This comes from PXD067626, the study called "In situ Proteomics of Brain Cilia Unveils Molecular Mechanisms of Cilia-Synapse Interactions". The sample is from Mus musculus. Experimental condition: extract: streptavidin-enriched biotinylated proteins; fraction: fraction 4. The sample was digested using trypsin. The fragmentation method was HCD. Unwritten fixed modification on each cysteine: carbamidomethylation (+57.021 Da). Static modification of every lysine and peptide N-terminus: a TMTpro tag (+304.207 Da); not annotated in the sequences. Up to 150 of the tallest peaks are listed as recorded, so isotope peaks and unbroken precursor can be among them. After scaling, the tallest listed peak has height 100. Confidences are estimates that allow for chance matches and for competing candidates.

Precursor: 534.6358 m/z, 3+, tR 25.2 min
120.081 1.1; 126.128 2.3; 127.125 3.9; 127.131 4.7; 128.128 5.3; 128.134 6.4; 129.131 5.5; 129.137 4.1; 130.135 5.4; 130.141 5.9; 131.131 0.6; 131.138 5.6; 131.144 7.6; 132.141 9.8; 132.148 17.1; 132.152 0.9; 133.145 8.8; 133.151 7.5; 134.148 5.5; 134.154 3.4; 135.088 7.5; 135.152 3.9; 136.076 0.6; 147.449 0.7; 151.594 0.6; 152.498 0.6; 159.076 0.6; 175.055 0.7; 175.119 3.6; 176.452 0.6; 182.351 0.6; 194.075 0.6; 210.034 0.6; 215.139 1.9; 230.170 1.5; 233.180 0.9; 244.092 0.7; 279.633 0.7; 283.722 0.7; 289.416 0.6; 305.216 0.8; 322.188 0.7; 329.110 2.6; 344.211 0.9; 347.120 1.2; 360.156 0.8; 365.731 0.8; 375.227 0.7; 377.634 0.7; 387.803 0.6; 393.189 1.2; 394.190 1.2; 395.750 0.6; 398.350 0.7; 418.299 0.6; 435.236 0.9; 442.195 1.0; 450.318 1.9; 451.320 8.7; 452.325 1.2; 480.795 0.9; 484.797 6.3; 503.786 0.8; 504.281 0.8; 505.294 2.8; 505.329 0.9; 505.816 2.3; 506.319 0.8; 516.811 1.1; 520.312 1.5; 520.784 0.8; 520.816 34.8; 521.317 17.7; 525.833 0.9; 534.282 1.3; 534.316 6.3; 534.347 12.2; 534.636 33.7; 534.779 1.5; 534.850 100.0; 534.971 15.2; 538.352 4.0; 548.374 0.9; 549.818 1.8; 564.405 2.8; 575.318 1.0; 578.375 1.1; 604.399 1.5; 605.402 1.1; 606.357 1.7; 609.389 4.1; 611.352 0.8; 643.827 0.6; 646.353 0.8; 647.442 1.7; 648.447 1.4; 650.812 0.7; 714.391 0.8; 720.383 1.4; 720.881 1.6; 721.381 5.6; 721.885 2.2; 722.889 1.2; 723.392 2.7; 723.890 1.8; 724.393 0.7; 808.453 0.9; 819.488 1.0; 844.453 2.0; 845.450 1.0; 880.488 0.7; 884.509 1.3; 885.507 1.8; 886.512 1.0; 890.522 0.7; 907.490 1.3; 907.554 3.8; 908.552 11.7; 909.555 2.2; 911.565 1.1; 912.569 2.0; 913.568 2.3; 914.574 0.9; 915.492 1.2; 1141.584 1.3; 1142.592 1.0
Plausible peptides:
1. RPEAPTAALSER: fairly high
PTMs: only the fixed ones
Formula: C62[13C]7H117N19[15N]2O22
Mass error: -0.1 ppm
Bonds covered: 8 of 11
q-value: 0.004
Species: Mus musculus
Neutral mass: 1600.886 Da
Fragment matches: tag reporter at 126.128, tag reporter at 127.125, tag reporter at 127.131, tag reporter at 128.128, tag reporter at 128.134, tag reporter at 129.131, tag reporter at 129.137, tag reporter at 130.135, tag reporter at 130.141, tag reporter at 131.131, tag reporter at 131.138, tag reporter at 131.144, tag reporter at 132.141, tag reporter at 132.148, tag reporter at 132.152, tag reporter at 133.145, tag reporter at 133.151, tag reporter at 134.148, tag reporter at 134.154, tag reporter at 135.152, y1 at 175.119, intact tag at 305.216, b3 2+ at 344.211, y4 at 504.281, b7-H2O 2+ at 505.294, parent 3+ at 534.636, parent 3+ 13C at 534.971, b8 2+ at 549.818, y5 at 575.318, b9 2+ at 606.357, y6 at 646.353, b11 2+ at 714.391, y8 at 844.453, y8 13C at 845.450, y9 at 915.492, y11 at 1141.584, y11 13C at 1142.592